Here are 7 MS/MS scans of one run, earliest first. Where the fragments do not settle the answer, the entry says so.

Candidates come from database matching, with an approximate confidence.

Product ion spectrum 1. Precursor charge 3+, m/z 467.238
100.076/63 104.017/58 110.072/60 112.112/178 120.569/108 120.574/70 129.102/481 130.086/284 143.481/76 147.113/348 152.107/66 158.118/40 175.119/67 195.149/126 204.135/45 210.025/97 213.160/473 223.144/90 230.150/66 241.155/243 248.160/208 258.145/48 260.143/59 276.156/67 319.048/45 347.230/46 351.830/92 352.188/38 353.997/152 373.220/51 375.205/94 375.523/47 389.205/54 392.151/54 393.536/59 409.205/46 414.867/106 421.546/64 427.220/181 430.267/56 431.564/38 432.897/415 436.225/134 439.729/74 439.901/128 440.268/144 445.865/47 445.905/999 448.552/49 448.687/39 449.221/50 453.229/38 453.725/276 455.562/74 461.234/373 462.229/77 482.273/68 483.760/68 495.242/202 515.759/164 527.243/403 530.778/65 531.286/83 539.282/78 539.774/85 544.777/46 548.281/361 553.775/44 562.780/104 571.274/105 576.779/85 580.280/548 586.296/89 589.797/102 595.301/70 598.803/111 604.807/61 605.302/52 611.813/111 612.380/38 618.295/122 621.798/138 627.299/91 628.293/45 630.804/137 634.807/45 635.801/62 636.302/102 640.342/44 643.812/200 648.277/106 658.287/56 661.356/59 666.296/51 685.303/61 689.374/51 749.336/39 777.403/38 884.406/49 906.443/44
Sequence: [+26.0157]-LTENRHEM[+15.9949]VTK (confidence 0.85)
Modified residues: an acetaldehyde adduct on the N-terminus and oxidation on M8
Source protein: Condensin complex subunit capg-1 (capg-1, G5EFJ4)
Fragment ions:
ion	m/z
parent-CH4SO+++	445.91
y9++	580.28
y1-H2O+	129.10
a2+	213.16
b8++	527.24
parent-H2O+++	461.23
y9-CH4SO++	548.28
y1+	147.11
y1-NH3+	130.09
b7++	453.73
b2+	241.16
y2+	248.16
a1+	112.11
y8++	515.76
y10-H2O++	621.80
y10++	630.80
b10-H2O++	618.30
y10-CH4SO++	598.80
y9-H2O++	571.27
b10++	627.30
b2-H2O+	223.14
b9++	576.78
y8-CH4SO++	483.76
y2-H2O+	230.15
imm(H)	110.07
y4-CH4SO+	430.27
b6++	389.21
y5-H2O+	605.30
y3+	347.23
b7+	906.44
b5+	640.34
b3-H2O+	352.19
b6+	777.40

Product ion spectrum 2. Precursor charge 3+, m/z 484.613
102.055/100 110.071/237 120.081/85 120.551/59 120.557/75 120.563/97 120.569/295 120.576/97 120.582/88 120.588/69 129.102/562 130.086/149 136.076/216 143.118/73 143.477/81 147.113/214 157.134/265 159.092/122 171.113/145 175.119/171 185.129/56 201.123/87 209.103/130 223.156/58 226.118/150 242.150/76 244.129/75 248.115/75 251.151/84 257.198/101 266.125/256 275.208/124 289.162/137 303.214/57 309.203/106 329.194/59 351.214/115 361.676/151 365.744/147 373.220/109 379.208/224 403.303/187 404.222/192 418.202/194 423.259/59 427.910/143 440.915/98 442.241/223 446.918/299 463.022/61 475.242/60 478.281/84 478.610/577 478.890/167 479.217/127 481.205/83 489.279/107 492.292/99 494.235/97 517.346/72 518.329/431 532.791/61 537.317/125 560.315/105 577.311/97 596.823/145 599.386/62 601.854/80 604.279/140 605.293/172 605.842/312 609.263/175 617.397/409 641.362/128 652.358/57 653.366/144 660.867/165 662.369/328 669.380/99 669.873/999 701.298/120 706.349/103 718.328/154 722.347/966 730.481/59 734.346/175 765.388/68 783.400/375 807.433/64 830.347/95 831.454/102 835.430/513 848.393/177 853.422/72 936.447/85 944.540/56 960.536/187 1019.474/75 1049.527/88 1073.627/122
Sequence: IGAHIDDIVN[+0.9840]KKK (confidence 0.98)
Modified residues: deamidation on N10
Source protein: Condensin complex subunit dpy-26 (dpy-26, G5EGE9)
Fragment ions:
ion	m/z
y12++	669.87
b7+	722.35
parent-H2O+++	478.61
y1-H2O+	129.10
b8+	835.43
y4+	518.33
y5+	617.40
y10++	605.84
y12+++	446.92
internal-GAH	266.13
imm(H)	110.07
b4+	379.21
y1+	147.11
y3+	403.30
y8+	960.54
y12-H2O++	660.87
b7++	361.68
y1-NH3+	130.09
y6++	365.74
b2+	171.11
b12++	653.37
y11+++	427.91
internal-AH	209.10
y11++	641.36
y9++	537.32
y2+	275.21
y9+	1073.63
a4+	351.21
y5++	309.20
y2-H2O+	257.20
b5+	492.29
b10+	1049.53
internal-HI	251.15
internal-HIDD	481.21
b3+	242.15
internal-N[+0.9840]K	244.13
a2+	143.12
a8+	807.43
y7++	423.26
y6+	730.48
internal-HI-CO	223.16

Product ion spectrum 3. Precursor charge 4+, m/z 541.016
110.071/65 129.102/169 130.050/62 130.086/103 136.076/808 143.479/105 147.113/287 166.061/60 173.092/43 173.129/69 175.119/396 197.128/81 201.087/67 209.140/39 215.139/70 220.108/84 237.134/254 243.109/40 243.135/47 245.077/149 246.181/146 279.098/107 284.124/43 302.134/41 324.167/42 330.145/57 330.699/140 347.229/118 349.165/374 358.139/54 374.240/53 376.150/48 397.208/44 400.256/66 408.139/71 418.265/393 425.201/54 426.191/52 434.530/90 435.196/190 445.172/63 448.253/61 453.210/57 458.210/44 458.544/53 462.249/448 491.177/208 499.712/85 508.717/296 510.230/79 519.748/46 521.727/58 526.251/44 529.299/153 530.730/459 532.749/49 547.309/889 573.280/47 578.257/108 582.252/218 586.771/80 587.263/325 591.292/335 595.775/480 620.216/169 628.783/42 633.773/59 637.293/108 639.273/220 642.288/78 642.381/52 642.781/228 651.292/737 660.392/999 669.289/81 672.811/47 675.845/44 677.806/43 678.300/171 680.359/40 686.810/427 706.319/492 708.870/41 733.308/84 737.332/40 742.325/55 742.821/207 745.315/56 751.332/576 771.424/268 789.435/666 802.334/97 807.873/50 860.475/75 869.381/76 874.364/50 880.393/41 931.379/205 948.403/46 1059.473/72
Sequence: VHSEEYE[+57.0215]KNQAEIEATVK (confidence 0.40); else VHSEEYEK[+57.0215]NQAEIEATVK (confidence 0.25); else VHSEE[+57.0215]YEKNQAEIEATVK (confidence 0.05)
Fragment ions, taking the likeliest candidate:
ion	m/z
y6+	660.39
y5+	547.31
imm(Y)	136.08
b10++	651.29
y7+	789.44
b12++	751.33
b11++	686.81
y4+	418.27
b9++	587.26
y1+	147.11
y7-H2O+	771.42
b2+	237.13
b10-NH3++	642.78
b5+	582.25
b12-NH3++	742.82
b7+	931.38
b4-H2O+	435.20
b11-NH3++	678.30
y1-H2O+	129.10
y5-H2O+	529.30
y2+	246.18
y6++	330.70
y3+	347.23
b9-H2O++	578.26
y1-NH3+	130.09
b10+++	434.53
b10-H2O++	642.29
y8+	860.48
b8+	1059.47
internal-EI-CO	215.14
internal-AE	201.09
y4-H2O+	400.26
imm(H)	110.07
b8-NH3++	521.73
b4+	453.21
b6+	745.32
b12-H2O++	742.33
b11+++ isotope	458.54
y6-H2O+	642.38
b13++	807.87
internal-EI	243.14
b11+++	458.21
internal-AT	173.09
b11-H2O++	677.81
internal-EAT-H2O	284.12
b3+	324.17
y12++	708.87
internal-EAT	302.13
internal-NQ	243.11
a2+	209.14

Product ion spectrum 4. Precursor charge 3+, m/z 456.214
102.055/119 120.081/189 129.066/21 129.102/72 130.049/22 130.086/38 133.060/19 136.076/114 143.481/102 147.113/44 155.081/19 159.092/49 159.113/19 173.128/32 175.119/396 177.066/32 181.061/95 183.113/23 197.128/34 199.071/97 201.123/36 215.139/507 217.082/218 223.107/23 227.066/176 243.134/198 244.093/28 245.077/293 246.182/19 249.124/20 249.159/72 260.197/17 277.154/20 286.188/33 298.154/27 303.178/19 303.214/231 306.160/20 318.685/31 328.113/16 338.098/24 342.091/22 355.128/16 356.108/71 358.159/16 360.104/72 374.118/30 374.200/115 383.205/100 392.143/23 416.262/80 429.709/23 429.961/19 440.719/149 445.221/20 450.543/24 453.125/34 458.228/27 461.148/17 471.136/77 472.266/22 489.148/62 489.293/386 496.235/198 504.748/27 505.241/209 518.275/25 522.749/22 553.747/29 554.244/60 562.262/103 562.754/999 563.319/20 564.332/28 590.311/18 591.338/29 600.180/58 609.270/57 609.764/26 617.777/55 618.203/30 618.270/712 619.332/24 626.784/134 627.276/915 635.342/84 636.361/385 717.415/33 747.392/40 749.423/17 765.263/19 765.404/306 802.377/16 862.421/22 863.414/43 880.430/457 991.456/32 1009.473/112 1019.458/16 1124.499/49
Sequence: IEDQ[+0.9840]DEFWKR (confidence 0.99)
Modified residues: deamidation on Q4
Source protein: Condensin complex subunit dpy-26 (dpy-26, G5EGE9)
Fragment ions:
ion	m/z
y8++	562.75
y9++	627.28
y9-H2O++	618.27
a2+	215.14
y6+	880.43
y1+	175.12
y3+	489.29
y4+	636.36
y5+	765.40
internal-ED	245.08
y2+	303.21
internal-ED-CO	217.08
y7++	505.24
y7-H2O++	496.24
b2+	243.13
imm(F)	120.08
internal-ED-H2O	227.07
y6++	440.72
imm(E)	102.06
y5-H2O++	374.20
y7+	1009.47
y5++	383.21
internal-DQ[+0.9840]D	360.10
internal-EDQ[+0.9840]-H2O	356.11
internal-EDQ[+0.9840]D	489.15
y8-NH3++	554.24
imm(W)	159.09
y8+	1124.50
y5-H2O+	747.39
y2-NH3+	286.19
y7-H2O+	991.46
y4++	318.69
internal-EDQ[+0.9840]	374.12
y8-H2O++	553.75
parent-NH3+++	450.54
y4-NH3+	619.33
internal-DEF	392.14
y6-H2O+	862.42
y3-NH3+	472.27
b3+	358.16

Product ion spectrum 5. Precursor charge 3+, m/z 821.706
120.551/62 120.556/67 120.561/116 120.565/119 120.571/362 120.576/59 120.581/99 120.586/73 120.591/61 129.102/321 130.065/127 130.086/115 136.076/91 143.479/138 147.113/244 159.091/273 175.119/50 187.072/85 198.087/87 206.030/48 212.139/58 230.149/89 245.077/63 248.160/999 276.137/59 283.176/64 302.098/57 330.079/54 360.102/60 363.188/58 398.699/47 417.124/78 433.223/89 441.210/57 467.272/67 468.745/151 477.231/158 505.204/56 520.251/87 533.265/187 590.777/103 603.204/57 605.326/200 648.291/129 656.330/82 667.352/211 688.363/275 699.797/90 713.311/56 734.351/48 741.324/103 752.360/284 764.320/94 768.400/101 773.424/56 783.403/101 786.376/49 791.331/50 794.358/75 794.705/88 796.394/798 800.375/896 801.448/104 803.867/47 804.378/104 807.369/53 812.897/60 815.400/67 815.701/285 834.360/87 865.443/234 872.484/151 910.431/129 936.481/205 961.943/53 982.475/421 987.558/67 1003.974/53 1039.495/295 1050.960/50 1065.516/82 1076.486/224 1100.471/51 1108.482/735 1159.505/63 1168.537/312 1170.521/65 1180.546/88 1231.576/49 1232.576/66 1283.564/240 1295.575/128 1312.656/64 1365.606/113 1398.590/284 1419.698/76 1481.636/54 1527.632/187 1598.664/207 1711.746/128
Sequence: [+26.0157]-NGIRAEEWGEDDEAIM[+15.9949]KNDTK (confidence 0.75)
Fragment ions:
ion	m/z
y2+	248.16
parent-CH4SO+++	800.38
b7+	796.39
b19++	1108.48
b8+	982.48
y1-H2O+	129.10
b10+	1168.54
b9+	1039.50
parent-H2O+++	815.70
b12+	1398.59
y6+	752.36
y6-CH4SO+	688.36
imm(W)	159.09
y1+	147.11
b11+	1283.56
y7+	865.44
b6+	667.35
b14+	1598.66
y8+	936.48
y5+	605.33
b13+	1527.63
y9++	533.27
y4+	477.23
y8-CH4SO+	872.48
y8++	468.75
y11++	648.29
b15+	1711.75
y11+	1295.58
y1-NH3+	130.09
y7-CH4SO+	801.45
y10++	590.78
y13++	741.32
a7+	768.40
b13++	764.32
b12++	699.80
y2-H2O+	230.15
y7++	433.22
y10+	1180.55
y14++	834.36
b2+	198.09
b9++	520.25
internal-GE	187.07
y9+	1065.52
internal-GEDD	417.12
b4+	467.27
y11-CH4SO+ isotope	1232.58
a3+	283.18
internal-ED	245.08
internal-EDD	360.10
internal-M[+15.9949]K	276.14
y3+	363.19
internal-GED	302.10
internal-M[+15.9949]KND	505.20
y13+	1481.64
b18++	1050.96
b14-NH3++	791.33
y11-CH4SO+	1231.58
y6-H2O+	734.35
b7++	398.70

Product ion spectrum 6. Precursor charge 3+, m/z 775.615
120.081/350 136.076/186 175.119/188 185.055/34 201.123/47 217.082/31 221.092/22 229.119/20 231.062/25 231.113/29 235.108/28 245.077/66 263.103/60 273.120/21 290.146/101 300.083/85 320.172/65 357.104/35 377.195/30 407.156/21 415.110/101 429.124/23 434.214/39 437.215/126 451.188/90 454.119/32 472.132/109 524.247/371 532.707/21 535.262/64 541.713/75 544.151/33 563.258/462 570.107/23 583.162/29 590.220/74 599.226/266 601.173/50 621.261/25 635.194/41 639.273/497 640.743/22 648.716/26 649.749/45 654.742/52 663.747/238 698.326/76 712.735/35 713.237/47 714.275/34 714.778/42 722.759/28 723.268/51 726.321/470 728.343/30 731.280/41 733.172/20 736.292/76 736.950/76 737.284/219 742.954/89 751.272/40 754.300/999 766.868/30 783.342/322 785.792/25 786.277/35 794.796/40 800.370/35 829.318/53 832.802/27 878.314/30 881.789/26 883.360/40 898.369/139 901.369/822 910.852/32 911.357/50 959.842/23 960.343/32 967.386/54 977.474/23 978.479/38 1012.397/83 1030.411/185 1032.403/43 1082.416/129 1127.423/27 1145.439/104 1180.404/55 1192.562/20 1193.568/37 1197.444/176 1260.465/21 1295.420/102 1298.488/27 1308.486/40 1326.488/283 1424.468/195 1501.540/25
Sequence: RYGGEYGDS[+79.9663]DDEFDDSFDR (confidence 0.99)
Modified residues: phosphorylation on S9
Source protein: Condensin complex subunit dpy-26 (dpy-26, G5EGE9)
Fragment ions:
ion	m/z
y6+	754.30
y7+	901.37
y5+	639.27
b6+	726.32
b5+	563.26
y4+	524.25
imm(F)	120.08
b7+	783.34
b12-H3PO4+	1326.49
b11-H3PO4++	599.23
b12-H3PO4++	663.75
b12+	1424.47
y1+	175.12
imm(Y)	136.08
y8+	1030.41
b11-H3PO4+	1197.44
b8+	898.37
b10-H3PO4+	1082.42
y3+	437.22
y9+	1145.44
b11+	1295.42
y2+	290.15
y7++	451.19
parent-H3PO4+++	742.95
y8-H2O+	1012.40
y6-H2O+	736.29
a6+	698.33
b10-H3PO4++	541.71
internal-DE	245.08
b2+	320.17
a5+	535.26
internal-FD	263.10
b10+	1180.40
b9-H3PO4+	967.39
b12++ isotope	713.24
y13-H3PO4++	751.27
y7-H2O+	883.36
b14-H3PO4++	794.80
b4+	434.21
b13++	786.28
b12++	712.74
internal-DE-CO	217.08
b3+	377.20
y12-H3PO4++	722.76
internal-SF	235.11
y9-H2O+	1127.42
y14-H3PO4++	832.80
y14++	881.79
y5-H2O+	621.26
y13-H3PO4+	1501.54
internal-DD	231.06
internal-YG	221.09
internal-YGGE	407.16
y2-NH3+	273.12
y10+	1260.47

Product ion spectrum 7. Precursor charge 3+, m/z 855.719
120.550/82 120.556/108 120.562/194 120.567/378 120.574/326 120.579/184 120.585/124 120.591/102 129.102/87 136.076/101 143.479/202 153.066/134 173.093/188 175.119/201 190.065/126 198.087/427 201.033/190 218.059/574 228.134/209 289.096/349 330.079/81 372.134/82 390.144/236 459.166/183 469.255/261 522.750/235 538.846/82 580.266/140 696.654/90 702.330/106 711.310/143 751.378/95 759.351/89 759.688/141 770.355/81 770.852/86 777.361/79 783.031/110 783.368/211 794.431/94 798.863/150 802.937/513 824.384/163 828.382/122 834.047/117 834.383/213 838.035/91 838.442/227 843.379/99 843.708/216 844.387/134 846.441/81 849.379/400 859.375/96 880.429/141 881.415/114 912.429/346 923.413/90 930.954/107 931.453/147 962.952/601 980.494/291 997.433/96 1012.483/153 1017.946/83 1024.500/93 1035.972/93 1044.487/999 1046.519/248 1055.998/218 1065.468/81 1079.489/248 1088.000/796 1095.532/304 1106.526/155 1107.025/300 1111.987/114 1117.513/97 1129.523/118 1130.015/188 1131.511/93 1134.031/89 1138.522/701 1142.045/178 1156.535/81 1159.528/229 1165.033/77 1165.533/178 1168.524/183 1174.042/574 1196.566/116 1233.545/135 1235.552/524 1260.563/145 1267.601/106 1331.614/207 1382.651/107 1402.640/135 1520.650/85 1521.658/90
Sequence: GC[+57.0215]ATSYTLNGHAATN[+0.9840]GKM[+15.9949]QDFFR at M+1 (confidence 0.80)
Fragment ions:
ion	m/z
y8+	1044.49
y19++	1088.00
y20++	1138.52
y17++	962.95
b2+	218.06
y21++	1174.04
parent-H2O+++	849.38
b3+	289.10
y16++	912.43
y20-CH4SO++ isotope	1107.03
y8-CH4SO+	980.49
y3+	469.26
y19-NH3++	1079.49
b4+	390.14
y8++	522.75
y9+	1159.53
y19-CH4SO++	1056.00
parent-CH4SO+++ isotope	834.38
y21+++ isotope	783.37
internal-LN	228.13
y11+	1331.61
y1+	175.12
y20-NH3++	1130.02
internal-AT	173.09
b5-H2O+	459.17
y21-CH4SO++	1142.05
y21-NH3++	1165.53
y20-CH4SO++	1106.53
y14++	798.86
y17-CH4SO++ isotope	931.45
y10+	1260.56
y20+++ isotope	759.69
y16-CH4SO++	880.43
y9++	580.27
y12+	1402.64
a2+	190.07
y20-H2O++	1129.52
parent-CH4SO+++	834.05
y10-CH4SO+	1196.57
y21+++	783.03
y17-CH4SO++	930.95
y11-CH4SO+	1267.60
imm(Y)	136.08
y6+	859.38
y18-NH3++	1035.97
b15+ isotope	1521.66
y20+++	759.35
y13++ isotope	770.85
b15+	1520.65
b4-H2O+	372.13
y13++	770.36
y21-H2O++	1165.03

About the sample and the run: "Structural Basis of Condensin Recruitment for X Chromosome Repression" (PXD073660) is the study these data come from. Origin (species): Caenorhabditis elegans. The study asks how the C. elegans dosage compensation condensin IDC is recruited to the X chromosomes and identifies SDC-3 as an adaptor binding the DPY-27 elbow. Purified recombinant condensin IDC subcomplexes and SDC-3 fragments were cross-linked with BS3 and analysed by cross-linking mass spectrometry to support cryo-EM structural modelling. Conditions of this sample: treatment: BS3 cross-linking; dose: 0.5 mM BS3; extract: in-gel trypsin digest of cross-linked bands. The protease used was trypsin. The instrument used was Orbitrap Ascend.